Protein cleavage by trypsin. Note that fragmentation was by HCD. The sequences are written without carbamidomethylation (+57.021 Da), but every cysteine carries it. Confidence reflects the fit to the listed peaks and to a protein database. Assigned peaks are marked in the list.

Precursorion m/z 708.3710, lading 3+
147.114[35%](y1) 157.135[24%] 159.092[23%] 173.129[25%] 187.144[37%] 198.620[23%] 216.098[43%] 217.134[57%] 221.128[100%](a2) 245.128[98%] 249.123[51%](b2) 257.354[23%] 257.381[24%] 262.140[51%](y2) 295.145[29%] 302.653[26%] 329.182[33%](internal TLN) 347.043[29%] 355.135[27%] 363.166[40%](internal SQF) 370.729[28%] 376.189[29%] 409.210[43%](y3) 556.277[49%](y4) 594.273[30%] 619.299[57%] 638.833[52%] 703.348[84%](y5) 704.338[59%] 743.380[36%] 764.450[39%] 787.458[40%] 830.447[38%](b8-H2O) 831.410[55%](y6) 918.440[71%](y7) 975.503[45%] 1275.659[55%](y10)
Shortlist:
1. TFTLNLSAPFISQFFFDK (very high, 99%)
Mods: none; Intensity explained: 44%